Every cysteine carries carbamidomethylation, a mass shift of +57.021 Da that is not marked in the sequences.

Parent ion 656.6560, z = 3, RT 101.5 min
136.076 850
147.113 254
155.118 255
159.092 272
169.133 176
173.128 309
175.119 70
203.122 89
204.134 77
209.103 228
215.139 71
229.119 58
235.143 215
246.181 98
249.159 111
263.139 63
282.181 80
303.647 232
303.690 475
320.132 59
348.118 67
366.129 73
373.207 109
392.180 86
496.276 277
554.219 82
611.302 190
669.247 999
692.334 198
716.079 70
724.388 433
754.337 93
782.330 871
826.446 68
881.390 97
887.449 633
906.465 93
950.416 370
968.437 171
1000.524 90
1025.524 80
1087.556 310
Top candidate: HAETDDLVSLYLDSYVK
Match confidence: 0.99
PTMs: none
Chemical formula: C88H134N20O31
Calculated mass: 1966.9524 Da
Cleavages seen: 12 of 16
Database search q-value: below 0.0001
Protein: Aminopeptidase (IGS65_002615, A0AAX1K4D9)
Protein positions: 687-703
Neutral mass: 1966.946 Da
Residues the ladder does not order: H1-A2, E3-D5, S14-Y15
Matched peaks: 669.247 = b(6), 782.330 = b(7), 136.076 = imm. Y, 887.449 = y(7), 724.388 = y(6), 950.416 = b(9)-18, 1087.556 = y(9), 496.276 = y(4), 147.113 = y(1), 209.103 = b(2), 235.143 = internal-YV-28, 611.302 = y(5), 968.437 = b(9), 246.181 = y(2), 881.390 = b(8), 754.337 = a(7), 1000.524 = y(8), 392.180 = internal-YLD, 554.219 = b(5), 366.129 = internal-DSY, 348.118 = internal-DSY-18, 263.139 = internal-YV, 320.132 = b(3)-18, 229.119 = internal-DL

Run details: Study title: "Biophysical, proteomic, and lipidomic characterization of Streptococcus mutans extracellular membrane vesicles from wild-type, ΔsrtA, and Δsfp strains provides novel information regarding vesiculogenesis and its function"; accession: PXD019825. The origin of the sample is Streptococcus mutans serotype C. Sample conditions: material: cytoplasmic membrane; medium: Terleckyj defined medium; genotype: wild type. The digestion used trypsin. MS used: Q Exactive HF.